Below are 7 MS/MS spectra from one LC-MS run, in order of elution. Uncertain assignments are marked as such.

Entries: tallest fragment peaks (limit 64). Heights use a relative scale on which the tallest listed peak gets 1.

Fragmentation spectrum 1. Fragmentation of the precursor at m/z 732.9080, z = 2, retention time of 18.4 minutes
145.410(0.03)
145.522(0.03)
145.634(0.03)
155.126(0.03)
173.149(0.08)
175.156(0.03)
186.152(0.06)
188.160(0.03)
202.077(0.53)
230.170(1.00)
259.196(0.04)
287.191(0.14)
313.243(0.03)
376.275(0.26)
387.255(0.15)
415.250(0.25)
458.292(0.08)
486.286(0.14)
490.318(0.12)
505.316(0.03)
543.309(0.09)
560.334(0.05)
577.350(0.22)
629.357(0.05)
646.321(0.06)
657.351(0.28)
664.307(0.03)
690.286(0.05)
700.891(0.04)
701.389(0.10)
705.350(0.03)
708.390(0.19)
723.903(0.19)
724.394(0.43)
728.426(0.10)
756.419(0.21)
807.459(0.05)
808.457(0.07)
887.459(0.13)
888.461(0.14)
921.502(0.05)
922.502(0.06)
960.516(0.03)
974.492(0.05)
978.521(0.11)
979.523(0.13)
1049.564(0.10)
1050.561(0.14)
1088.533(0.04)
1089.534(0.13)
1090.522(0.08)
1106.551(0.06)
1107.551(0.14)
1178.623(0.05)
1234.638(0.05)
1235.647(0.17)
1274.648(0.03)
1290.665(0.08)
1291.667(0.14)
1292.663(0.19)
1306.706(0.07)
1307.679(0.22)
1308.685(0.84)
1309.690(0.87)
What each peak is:
376.275: y1
490.318: y2
577.350: y3
708.390: y4
807.459: y5
921.502: y6
978.521: y7
1049.564: y8
287.191: b1
415.250: b2
486.286: b3
543.309: b4
657.351: b5
756.419: b6
887.459: b7
974.492: b8
1088.533: b9
960.516: y7-18
259.196: a1
387.255: a2
458.292: a3
629.357: a5
728.426: a6
230.170: whole tag
808.457: y5 isotope
888.461: b7 isotope
922.502: y6 isotope
979.523: y7 isotope
1050.561: y8 isotope
1089.534: b9 isotope
Leading candidate: (+229.16)-GQAGNVMSNK(+229.16) isolated at M+1, 0.99

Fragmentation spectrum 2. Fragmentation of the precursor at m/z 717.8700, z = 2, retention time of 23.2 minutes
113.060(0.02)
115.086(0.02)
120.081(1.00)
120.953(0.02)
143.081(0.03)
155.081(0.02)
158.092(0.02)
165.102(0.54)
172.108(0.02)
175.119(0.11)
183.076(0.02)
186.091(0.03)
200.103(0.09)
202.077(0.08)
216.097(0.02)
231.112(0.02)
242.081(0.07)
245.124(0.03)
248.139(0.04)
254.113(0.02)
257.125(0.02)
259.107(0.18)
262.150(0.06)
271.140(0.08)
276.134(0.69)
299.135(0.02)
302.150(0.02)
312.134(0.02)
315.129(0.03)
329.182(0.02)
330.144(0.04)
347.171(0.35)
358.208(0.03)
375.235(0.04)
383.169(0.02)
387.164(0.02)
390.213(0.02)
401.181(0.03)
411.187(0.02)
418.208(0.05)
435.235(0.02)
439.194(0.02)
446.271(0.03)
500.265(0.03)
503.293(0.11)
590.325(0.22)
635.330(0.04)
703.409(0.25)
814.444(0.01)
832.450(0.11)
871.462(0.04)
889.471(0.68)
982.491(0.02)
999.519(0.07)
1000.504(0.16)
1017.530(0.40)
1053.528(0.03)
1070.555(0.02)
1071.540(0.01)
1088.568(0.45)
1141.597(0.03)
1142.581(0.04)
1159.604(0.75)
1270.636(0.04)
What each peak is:
175.119: y1
262.150: y2
375.235: y3
446.271: y4
503.293: y5
590.325: y6
703.409: y7
832.450: y8
889.471: y9
1017.530: y10
1088.568: y11
1159.604: y12
276.134: b2
347.171: b3
418.208: b4
158.092: y1-17
245.124: y2-17
358.208: y3-17
814.444: y8-18
871.462: y9-18
999.519: y10-18
1000.504: y10-17
500.265: y10-18(2+)
1070.555: y11-18
1071.540: y11-17
1141.597: y12-18
1142.581: y12-17
1270.636: y13-17
635.330: y13-18(2+)
259.107: b2-17
330.144: b3-17
401.181: b4-17
248.139: a2
390.213: a4
115.086: int. AA-28
143.081: int. AA
172.108: int. QA-28
200.103: int. QA
216.097: int. SGA
257.125: int. AQG
271.140: int. QAA
315.129: int. QGE
329.182: int. LSGA
120.081: imm(F)
Leading candidate: FQAAQGELSGALSR, 0.99

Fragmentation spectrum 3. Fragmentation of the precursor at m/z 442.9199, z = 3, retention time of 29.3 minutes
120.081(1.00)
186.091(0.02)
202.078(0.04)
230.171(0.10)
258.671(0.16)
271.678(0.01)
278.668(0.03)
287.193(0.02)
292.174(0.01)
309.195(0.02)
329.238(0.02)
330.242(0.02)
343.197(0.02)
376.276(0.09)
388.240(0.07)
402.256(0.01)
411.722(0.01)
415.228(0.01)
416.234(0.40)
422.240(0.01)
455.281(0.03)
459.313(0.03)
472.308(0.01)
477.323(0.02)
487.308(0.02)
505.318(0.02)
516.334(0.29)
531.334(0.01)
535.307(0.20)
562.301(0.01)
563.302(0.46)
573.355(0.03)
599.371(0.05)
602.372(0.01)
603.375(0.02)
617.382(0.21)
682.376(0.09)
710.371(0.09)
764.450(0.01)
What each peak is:
376.276: y1
459.313: y2
516.334: y3
258.671: y3(2+)
617.382: y4
309.195: y4(2+)
764.450: y5
287.193: b1
416.234: b2
563.302: b3
710.371: b4
599.371: y4-18
388.240: a2
535.307: a3
682.376: a4
120.081: imm(F)
230.171: whole tag
Leading candidate: (+229.16)-GEFFTGT(-18.01)K(+229.16), 0.70 or (+229.16)-GEFFT(-18.01)GTK(+229.16), 0.10
The site of the modification is ambiguous.

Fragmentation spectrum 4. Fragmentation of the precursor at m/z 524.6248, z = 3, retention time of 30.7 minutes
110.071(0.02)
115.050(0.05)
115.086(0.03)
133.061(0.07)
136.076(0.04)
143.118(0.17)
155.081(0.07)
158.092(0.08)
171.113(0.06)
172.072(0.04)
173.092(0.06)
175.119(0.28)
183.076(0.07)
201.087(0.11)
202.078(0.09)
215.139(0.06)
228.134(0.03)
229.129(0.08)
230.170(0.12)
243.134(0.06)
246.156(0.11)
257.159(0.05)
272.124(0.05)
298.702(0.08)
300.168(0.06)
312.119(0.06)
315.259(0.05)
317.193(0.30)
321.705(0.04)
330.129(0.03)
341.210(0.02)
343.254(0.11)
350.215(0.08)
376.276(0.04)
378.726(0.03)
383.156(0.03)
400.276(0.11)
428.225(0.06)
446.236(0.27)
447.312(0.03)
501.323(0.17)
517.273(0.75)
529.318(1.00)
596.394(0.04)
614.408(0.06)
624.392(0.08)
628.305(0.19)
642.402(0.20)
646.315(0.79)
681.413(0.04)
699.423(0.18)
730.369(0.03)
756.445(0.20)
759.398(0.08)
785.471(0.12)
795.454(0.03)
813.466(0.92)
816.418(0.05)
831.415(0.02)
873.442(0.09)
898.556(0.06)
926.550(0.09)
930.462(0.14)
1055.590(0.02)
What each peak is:
175.119: y1
246.156: y2
317.193: y3
446.236: y4
517.273: y5
646.315: y6
759.398: y7
816.418: y8
873.442: y9
930.462: y10
343.254: b1
400.276: b2
529.318: b3
642.402: b4
699.423: b5
756.445: b6
813.466: b7
926.550: b8
1055.590: b9
158.092: y1-17
229.129: y2-17
300.168: y3-17
428.225: y4-18
628.305: y6-18
624.392: b4-18
681.413: b5-18
795.454: b7-18
315.259: a1
501.323: a3
614.408: a4
785.471: a7
898.556: a8
115.050: int. GG
143.118: int. IG-28
171.113: int. IG
172.072: int. GGG
173.092: int. EA-28
183.076: int. EA-18
201.087: int. EA
215.139: int. EI-28
228.134: int. IGG
243.134: int. EI
272.124: int. AEA
312.119: int. EAE-18
330.129: int. EAE
230.170: whole tag
Leading candidate: (+229.16)-IGEIGGGLEAEAAR, 0.99

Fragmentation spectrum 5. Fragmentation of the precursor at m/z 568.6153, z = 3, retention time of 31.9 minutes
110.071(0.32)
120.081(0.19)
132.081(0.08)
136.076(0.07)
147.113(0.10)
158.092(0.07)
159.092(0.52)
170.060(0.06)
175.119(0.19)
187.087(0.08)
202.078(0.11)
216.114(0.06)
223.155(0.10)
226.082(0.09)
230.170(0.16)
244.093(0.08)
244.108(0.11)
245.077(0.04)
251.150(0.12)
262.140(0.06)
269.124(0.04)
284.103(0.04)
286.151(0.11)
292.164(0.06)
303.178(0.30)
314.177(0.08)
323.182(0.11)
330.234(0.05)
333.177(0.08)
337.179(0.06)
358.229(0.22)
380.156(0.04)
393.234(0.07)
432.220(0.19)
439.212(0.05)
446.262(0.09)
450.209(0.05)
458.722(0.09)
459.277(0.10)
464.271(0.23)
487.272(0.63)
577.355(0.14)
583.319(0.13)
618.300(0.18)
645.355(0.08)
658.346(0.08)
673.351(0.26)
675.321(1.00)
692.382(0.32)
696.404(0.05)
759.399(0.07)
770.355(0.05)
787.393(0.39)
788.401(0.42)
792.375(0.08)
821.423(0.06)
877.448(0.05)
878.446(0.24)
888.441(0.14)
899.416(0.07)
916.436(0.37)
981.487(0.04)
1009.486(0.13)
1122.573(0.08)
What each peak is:
175.119: y1
303.178: y2
432.220: y3
618.300: y4
675.321: y5
788.401: y6
358.229: b1
487.272: b2
673.351: b3
787.393: b4
916.436: b5
158.092: y1-17
286.151: y2-17
899.416: b5-17
330.234: a1
459.277: a2
645.355: a3
759.399: a4
888.441: a5
216.114: int. GW-28
226.082: int. NE-18
244.093: int. NE
244.108: int. GW
159.092: imm(W)
230.170: whole tag
Leading candidate: (+229.16)-QQ(+0.98)WNELGWEQR, 0.98

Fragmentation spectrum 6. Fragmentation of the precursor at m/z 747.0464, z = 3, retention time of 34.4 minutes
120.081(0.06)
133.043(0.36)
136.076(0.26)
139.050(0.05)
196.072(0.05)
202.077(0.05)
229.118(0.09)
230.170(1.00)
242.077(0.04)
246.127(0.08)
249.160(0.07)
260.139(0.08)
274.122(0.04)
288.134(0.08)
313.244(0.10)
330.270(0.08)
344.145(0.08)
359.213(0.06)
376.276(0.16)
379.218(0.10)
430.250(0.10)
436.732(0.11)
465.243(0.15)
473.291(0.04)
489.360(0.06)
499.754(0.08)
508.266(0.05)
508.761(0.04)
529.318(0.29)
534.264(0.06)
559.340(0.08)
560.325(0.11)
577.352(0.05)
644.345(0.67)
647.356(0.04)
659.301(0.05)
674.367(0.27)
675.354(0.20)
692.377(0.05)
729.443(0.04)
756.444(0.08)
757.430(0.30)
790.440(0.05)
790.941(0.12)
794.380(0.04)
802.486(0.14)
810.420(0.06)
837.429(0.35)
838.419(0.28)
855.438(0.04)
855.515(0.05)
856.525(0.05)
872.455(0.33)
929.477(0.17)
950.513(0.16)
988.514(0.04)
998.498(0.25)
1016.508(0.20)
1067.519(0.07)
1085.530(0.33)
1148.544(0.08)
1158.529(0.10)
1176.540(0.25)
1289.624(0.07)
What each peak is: no ion series assigned
Leading candidate: no confident match

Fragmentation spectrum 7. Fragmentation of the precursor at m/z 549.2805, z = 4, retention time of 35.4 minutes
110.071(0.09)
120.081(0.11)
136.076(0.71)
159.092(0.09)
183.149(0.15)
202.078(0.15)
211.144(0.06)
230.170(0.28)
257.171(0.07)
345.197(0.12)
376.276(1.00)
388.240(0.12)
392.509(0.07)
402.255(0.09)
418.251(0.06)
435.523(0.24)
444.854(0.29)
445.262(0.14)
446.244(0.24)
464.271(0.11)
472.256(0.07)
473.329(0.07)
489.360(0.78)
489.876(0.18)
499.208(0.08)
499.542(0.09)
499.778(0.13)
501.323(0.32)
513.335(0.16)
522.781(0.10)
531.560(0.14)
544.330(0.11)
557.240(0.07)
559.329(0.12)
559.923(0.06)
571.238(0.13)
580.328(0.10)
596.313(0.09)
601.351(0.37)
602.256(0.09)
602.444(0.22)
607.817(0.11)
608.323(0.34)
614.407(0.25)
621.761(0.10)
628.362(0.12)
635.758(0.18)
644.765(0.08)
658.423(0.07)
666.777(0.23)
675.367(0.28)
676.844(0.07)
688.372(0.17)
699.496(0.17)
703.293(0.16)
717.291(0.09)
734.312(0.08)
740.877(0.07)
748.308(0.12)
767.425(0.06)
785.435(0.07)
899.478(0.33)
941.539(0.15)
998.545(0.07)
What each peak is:
376.276: y1
489.360: y2
602.444: y3
699.496: y4
607.817: y8(2+)
345.197: b1
446.244: b2
559.329: b3
688.372: b4
418.251: a2
136.076: imm(Y)
230.170: whole tag
Leading candidate: (+229.16)-DTIEYEGQEYPLIK(+229.16) plus a calcium ion in place of two protons (+37.947 Da), site not determined, 0.90

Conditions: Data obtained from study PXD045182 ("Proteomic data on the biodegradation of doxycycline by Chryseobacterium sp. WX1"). Species sampled: Chryseobacterium sp. P567. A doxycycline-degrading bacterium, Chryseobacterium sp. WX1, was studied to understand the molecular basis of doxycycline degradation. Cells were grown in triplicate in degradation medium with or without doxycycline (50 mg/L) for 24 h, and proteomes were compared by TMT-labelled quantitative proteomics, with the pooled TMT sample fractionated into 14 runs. Recorded for this sample: strain: WX1; material: cells; time: 24 h; medium: doxycycline degradation medium. Peptides were produced with trypsin as the protease. Acquisition details: instrument Orbitrap Exploris 480, fragmentation HCD.